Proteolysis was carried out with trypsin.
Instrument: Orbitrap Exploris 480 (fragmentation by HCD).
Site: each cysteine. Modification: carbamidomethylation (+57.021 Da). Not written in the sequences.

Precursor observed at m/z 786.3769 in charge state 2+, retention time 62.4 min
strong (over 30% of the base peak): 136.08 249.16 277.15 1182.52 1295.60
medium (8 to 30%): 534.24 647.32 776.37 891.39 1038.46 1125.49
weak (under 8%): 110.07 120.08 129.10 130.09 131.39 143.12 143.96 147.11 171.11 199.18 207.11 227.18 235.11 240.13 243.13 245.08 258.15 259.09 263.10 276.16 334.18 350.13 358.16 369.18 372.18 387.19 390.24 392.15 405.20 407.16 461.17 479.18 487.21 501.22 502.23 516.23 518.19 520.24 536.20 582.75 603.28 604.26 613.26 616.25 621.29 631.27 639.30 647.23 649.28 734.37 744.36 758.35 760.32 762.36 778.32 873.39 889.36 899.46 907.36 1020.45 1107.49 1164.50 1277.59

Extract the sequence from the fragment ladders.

The precursor has m/z 786.3769 and charge 2+, which gives a neutral mass of 1570.739 Da.

y ions in order from the C-terminus, measured from water plus a proton (19.018):
y1 147.11: +128.09 = K
y2 276.16: +129.05 = E
y3 405.20: +129.04 = E
y4 534.24: +129.04 = E
y5 647.32: +113.08 = L/I
y6 776.37: +129.05 = E
y7 891.39: +115.02 = D
y8 1038.46: +147.07 = F
y9 1125.49: +87.03 = S
y10 1182.52: +57.03 = G
y11 1295.60: +113.08 = L/I
Gap between the last y ion and the whole peptide (MH+): 276.15 = a gap that may be L/I + Y (this step gives no order)

b-ion ladder, read starting at the N-terminus, from a single proton (1.007):
b2 277.15: +276.14 = a gap that may be L/I + Y (this step gives no order)
b3 390.24: +113.09 = L/I

Result: [gap 276.14]LGSFDELEEEK, incomplete where a mass is shown. Mass does not tell L from I, so L stands for either.

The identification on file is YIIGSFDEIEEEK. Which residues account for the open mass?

276.14 Da is YI, whose residues add up to 276.147.
Its calculated mass is 1570.740 Da, and the precursor gives 1570.739.

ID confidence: high
Fragment assignments:
- y1, 147.11
- y2, 276.16
- y3, 405.20
- y4, 534.24
- y5, 647.32
- y6, 776.37
- y7, 891.39
- y8, 1038.46
- y9, 1125.49
- y10, 1182.52
- y11, 1295.60
- b2, 277.15
- b3, 390.24
- y1-H2O, 129.10
- y1-NH3, 130.09
- y2-H2O, 258.15
- y3-H2O, 387.19
- y4-H2O, 516.23
- y6-H2O, 758.35
- y7-H2O, 873.39
- y8-H2O, 1020.45
- y9-H2O, 1107.49
- y10-H2O, 1164.50
- y10-H2O^2, 582.75
- y11-H2O, 1277.59
- y11-H2O^2, 639.30
- a2, 249.16
- internal IG-CO, 143.12
- internal IG, 171.11
- internal II-CO, 199.18
- internal SF-CO, 207.11
- internal II, 227.18
- internal SF, 235.11
- internal EI, 243.13
- internal DE, 245.08
- internal EE, 259.09
- internal FD, 263.10
- internal SFD, 350.13
- internal DEI, 358.16
- internal EIE, 372.18
- internal FDE, 392.15
- internal GSFD, 407.16
- internal SFDE, 479.18
- internal DEIE, 487.21
- internal EIEE, 501.22
- imm(F), 120.08
- imm(Y), 136.08